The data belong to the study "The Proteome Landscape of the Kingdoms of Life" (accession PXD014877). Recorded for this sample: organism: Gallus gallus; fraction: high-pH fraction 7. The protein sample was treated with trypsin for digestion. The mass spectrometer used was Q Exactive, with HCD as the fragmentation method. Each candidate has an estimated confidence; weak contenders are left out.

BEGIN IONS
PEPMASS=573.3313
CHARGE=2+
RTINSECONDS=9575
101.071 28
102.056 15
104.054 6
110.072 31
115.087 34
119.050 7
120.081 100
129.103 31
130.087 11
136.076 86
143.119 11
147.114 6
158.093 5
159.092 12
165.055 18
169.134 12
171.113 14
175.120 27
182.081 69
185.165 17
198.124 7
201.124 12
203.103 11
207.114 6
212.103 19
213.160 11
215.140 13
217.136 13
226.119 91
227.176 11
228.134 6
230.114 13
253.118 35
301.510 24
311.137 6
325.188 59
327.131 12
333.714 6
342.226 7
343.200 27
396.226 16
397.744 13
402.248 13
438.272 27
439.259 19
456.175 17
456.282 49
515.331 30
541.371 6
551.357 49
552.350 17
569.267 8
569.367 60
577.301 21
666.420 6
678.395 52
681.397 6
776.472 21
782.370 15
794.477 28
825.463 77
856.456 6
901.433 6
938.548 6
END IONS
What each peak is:
182.081 → y_1 +Y
253.118 → y_2 +A
577.301 → y_5 +PQV
230.114 → b_2 +QT
343.200 → b_3 +I
456.282 → b_4 +L
569.367 → b_5 +I
666.420 → b_6 +P
794.477 → b_7 +Q
212.103 → b_2-H2O
325.188 → b_3-H2O
438.272 → b_4-H2O
439.259 → b_4-NH3
551.357 → b_5-H2O
776.472 → b_7-H2O
101.071 → a_1
541.371 → a_5
143.119 → VA-CO internal
171.113 → VA internal
198.124 → PQ-CO internal
215.140 → TI internal
226.119 → PQ internal
227.176 → IL internal
228.134 → QV internal
396.226 → PQVA internal
136.076 → imm(Y)
Candidate: QTILIPQVAY
Estimated confidence: 0.99
Modified residues: none
Chemical formula: C54H88N12O15
Precursor mass error: -1.0 ppm
Backbone bonds with an ion: 8 of 9
Precursor neutral mass: 1144.648 Da